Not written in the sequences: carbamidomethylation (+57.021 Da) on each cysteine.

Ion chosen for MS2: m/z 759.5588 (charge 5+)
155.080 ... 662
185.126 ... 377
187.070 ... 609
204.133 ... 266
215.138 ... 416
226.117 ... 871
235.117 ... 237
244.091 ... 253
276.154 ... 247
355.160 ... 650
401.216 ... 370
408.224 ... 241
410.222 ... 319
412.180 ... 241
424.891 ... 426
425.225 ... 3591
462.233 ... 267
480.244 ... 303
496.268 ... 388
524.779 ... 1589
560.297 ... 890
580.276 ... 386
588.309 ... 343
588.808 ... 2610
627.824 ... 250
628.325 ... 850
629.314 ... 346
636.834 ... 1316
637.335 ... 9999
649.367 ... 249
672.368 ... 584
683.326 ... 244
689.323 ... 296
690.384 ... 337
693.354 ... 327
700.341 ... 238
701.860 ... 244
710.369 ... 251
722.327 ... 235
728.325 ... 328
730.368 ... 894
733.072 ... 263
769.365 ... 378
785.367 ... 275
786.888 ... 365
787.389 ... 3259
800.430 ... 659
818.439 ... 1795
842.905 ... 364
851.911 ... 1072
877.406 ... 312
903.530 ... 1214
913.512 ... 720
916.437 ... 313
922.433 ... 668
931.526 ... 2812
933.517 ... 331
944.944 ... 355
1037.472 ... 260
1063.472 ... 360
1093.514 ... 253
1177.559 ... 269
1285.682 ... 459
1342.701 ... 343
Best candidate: unassigned
Precursor neutral mass: 3792.758 Da

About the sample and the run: The sample under study is from Homo sapiens. The experiment used Orbitrap Fusion as its mass spectrometer.